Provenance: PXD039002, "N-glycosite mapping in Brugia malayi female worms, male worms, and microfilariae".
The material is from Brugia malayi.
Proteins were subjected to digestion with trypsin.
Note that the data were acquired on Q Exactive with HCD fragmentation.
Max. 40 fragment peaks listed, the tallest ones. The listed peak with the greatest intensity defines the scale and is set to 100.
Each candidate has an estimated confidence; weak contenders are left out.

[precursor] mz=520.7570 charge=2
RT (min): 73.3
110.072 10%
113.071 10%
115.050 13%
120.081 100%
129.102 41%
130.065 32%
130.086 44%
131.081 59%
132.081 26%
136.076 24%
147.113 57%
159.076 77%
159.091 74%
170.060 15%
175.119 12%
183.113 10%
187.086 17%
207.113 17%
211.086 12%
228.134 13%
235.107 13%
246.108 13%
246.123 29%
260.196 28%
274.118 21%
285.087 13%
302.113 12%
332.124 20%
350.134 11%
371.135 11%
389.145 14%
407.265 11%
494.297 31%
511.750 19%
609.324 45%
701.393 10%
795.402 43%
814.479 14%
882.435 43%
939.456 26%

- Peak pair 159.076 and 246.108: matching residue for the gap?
  Measured gap 87.032 versus residue mass 87.032: a match to serine (S).

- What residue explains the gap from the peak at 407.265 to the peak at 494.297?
  Gap: 87.032 | Match: serine (S) | Residue mass: 87.032

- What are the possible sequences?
  TGSWDSFLK, probability 0.99

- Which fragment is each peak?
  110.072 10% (?)
113.071 10% (?)
115.050 13% (?)
120.081 100% (imm. F)
129.102 41% (y1-H2O)
130.065 32% (?)
130.086 44% (y1-NH3)
131.081 59% (a2)
132.081 26% (?)
136.076 24% (?)
147.113 57% (y1)
159.076 77% (b2)
159.091 74% (imm. W)
170.060 15% (?)
175.119 12% (?)
183.113 10% (?)
187.086 17% (?)
207.113 17% (internal SF-CO)
211.086 12% (?)
228.134 13% (?)
235.107 13% (internal SF)
246.108 13% (b3)
246.123 29% (internal SW-CO)
260.196 28% (y2)
274.118 21% (internal SW)
285.087 13% (?)
302.113 12% (internal WD)
332.124 20% (internal DSF-H2O)
350.134 11% (internal DSF)
371.135 11% (internal SWD-H2O)
389.145 14% (internal SWD)
407.265 11% (y3)
494.297 31% (y4)
511.750 19% (p-H2O++)
609.324 45% (y5)
701.393 10% (?)
795.402 43% (y6)
814.479 14% (?)
882.435 43% (y7)
939.456 26% (y8)

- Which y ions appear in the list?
  y1, y2, y3, y4, y5, y6, y7 and y8.

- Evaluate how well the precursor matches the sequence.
  The error is +1.9 ppm relative to the theoretical m/z of 520.7560.

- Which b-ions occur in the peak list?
  b2 and b3.